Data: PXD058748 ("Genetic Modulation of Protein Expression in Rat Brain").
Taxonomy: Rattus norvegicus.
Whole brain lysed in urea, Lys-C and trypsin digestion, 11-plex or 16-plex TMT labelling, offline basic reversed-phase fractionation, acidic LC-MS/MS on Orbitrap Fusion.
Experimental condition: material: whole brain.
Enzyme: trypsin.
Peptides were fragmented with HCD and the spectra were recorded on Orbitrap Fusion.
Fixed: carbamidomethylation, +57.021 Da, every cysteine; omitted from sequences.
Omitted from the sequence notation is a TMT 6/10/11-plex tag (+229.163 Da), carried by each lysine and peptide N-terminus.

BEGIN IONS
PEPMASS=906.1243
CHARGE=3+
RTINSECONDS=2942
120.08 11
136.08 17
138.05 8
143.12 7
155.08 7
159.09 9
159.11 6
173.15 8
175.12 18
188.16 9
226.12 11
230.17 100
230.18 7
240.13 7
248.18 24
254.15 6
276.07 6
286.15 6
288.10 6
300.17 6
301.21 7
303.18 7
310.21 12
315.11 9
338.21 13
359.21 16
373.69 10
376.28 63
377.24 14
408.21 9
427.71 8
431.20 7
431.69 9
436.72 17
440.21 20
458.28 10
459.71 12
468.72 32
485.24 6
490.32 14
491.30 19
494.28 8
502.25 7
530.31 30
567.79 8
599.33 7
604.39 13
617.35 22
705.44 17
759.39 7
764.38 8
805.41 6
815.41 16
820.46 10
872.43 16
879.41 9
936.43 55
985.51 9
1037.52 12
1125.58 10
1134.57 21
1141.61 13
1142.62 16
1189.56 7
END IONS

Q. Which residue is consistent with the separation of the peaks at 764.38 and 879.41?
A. The gap equals 115.03 and corresponds to aspartate (D), which has a residue mass of 115.03.

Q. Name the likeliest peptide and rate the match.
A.
- SVNSM[Oxidation]DGLASVLYPGCDTLDK, 0.99

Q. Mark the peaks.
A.
230.17	whole tag
376.28	y1
936.43	b7
530.31	b3
617.35	b4
1134.57	y8
491.30	y2
136.08	Imm-Y
705.44	y4
872.43	b7-CH4SO
815.41	b6-CH4SO
604.39	y3
1037.52	y7
820.46	y5
985.51	b8-CH4SO
315.11	int PGC
879.41	b6
764.38	b5
567.79	y8²⁺
599.33	b4-H2O
1189.56	b10-H2O

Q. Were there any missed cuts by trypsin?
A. It has none.

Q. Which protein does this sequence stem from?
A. Fatty acid CoA ligase Acsl3 (Acsl3, Q63151), residues 70 to 90.